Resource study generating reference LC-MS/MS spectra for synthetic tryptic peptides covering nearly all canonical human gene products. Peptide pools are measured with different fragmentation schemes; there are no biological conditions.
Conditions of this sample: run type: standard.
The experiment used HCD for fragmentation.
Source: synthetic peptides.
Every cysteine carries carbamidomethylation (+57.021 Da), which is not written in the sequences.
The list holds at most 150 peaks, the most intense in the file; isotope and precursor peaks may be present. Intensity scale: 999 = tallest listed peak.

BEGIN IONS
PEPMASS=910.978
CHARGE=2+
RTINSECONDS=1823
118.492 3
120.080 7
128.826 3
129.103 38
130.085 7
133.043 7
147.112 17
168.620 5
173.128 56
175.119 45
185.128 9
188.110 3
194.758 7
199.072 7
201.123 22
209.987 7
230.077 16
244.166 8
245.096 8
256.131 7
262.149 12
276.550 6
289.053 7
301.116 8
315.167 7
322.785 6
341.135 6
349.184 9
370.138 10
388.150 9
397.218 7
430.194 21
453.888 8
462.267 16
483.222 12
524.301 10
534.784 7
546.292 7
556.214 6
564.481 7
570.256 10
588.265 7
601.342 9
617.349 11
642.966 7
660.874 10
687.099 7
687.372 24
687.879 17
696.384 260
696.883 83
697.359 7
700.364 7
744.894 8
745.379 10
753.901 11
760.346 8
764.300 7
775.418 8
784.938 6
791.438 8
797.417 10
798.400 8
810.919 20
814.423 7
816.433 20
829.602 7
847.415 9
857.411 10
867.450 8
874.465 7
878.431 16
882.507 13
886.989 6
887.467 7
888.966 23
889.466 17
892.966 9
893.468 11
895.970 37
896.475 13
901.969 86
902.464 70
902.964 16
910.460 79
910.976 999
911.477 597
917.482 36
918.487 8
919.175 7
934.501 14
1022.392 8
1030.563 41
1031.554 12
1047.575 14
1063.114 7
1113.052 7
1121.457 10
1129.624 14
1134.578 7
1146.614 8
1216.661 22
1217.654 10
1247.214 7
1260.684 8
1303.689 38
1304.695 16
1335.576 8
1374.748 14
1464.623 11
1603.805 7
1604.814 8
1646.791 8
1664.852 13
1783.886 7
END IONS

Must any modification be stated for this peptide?
Negative.

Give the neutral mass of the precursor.
Evaluating 2 × (m/z − 1.00728) gives 1819.941 Da.

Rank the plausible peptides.
SINDASSVLTSQRISSR (prob. 99%)

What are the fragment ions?
  175.12 y1
  262.15 y2
  349.18 y3
  462.27 y4
  934.50 y8
  1047.58 y9
  524.30 y9^2+
  617.35 y11^2+
  660.87 y12^2+
  696.38 y13^2+
  753.90 y14^2+
  810.92 y15^2+
  867.45 y16^2+
  201.12 b2
  315.17 b3
  430.19 b4
  588.27 b6
  601.34 y5-NH3
  816.43 y7-NH3
  917.48 y8-NH3
  1030.56 y9-NH3
  1129.62 y10-NH3
  1216.66 y11-NH3
  1303.69 y12-NH3
  1374.75 y13-NH3
  687.37 y13-H2O^2+
  744.89 y14-H2O^2+
  745.38 y14-NH3^2+
  1603.81 y15-NH3
  483.22 b5-H2O
  570.26 b6-H2O
  173.13 a2
  901.97 p-H2O^2+
  910.98 p^2+
  230.08 internal ND
  301.12 internal NDA
  687.88 y13-H2O^2+ M+1
  696.88 y13^2+ M+1
  902.46 p-H2O^2+ M+1
  902.96 p-H2O^2+ M+2
  911.48 p^2+ M+1
  918.49 y8-NH3 M+1
  1304.70 y12-NH3 M+1
  1604.81 y15-NH3 M+1

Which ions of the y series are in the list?
y1, y2, y3, y4, y8, y9, y11, y12, y13, y14, y15 and y16.